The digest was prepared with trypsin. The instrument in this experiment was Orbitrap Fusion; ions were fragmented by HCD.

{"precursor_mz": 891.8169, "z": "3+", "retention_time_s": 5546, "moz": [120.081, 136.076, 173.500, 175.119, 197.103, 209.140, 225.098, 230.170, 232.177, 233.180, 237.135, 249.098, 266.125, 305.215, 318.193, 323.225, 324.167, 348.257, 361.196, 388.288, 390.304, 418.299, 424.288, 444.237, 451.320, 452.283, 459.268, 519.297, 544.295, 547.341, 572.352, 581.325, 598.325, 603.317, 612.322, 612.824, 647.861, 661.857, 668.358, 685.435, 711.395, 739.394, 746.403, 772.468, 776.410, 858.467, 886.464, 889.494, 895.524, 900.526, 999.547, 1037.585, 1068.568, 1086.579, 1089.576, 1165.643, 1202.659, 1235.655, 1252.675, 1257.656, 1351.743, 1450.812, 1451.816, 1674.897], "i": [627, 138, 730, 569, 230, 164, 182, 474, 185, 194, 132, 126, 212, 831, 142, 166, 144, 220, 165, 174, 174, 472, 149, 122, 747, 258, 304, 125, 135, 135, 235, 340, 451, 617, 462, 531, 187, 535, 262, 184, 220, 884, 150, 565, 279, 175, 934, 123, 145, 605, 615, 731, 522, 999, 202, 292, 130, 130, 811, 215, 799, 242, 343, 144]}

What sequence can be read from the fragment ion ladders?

A neutral mass of 2672.429 Da follows from the precursor at m/z 891.8169 with charge 3+.

y ions, from the C-terminus, starting at water plus a proton (19.018):
y1 175.119: +156.101 = R
y 459.268: +284.149 = possibly Q + R (order not shown)
y 572.352: +113.084 = L/I
y 685.435: +113.083 = L/I
y 772.468: +87.033 = S
y 900.526: +128.058 = Q
y 1037.585: +137.059 = H
y 1165.643: +128.058 = Q
y 1252.675: +87.032 = S
y 1351.743: +99.068 = V
y 1450.812: +99.069 = V
y 1674.897: +224.085 = possibly H + S (order not shown)
The whole peptide (MH+) lies 998.54 above the last y ion, matching residues left unassigned

Starting from a proton (1.007), the b series reads from the N-terminus:
b1 452.283: +451.276 = F with the terminal +304.21
b2 581.325: +129.042 = E
b3 668.358: +87.033 = S
b4 739.394: +71.036 = A
b5 886.464: +147.070 = F
b6 999.547: +113.083 = L/I
b7 1086.579: +87.032 = S

Given the precursor mass, the b ion at 1086.579 and the y ion at 1450.812 break bonds that are 137.05 apart: H

These singly charged ions give only part of the sequence: [TMTpro]-FESAFLSHVVSQHQSLL<284.149>R. Leu and Ile weigh the same, so both are written L.

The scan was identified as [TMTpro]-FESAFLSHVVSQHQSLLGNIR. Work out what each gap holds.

284.149: GNI, 284.148 by calculation
The peptide's calculated mass is 2672.436 Da.

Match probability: 99%
Fragment assignments: b7 (1086.579); b5 (886.464); b4 (739.394); cleaved tag (305.215); y11 (1252.675); y12 (1351.743); y9 (1037.585); F immonium (120.081); b8-H2O++ (603.317); b6 (999.547); y8 (900.526); y1 (175.119); y7 (772.468); b9++ (661.857); b8++ 13C (612.824); b7-H2O (1068.568); b8++ (612.322); y13 13C (1451.816); b2 (581.325); y4 (459.268); y10 (1165.643); b3 (668.358); b1 (452.283); y13 (1450.812); y5 (572.352); internal SH-CO (197.103); b10++ (711.395); internal QH (266.125); y6 (685.435); internal SH (225.098); a5 (858.467); internal HV-CO (209.140); a1 (424.288); y15 (1674.897); internal SHV (324.167); internal HV (237.135); y11-NH3 (1235.655); y9++ (519.297)
Probably mixed in: [TMTpro]-LENDIAEIMK[TMTpro]/2 at m/z 892.51, with y1 (451.320); b2 (547.341); b4 (776.410); b5 (889.494); y5 (895.524); b7 (1089.576); b8 (1202.659)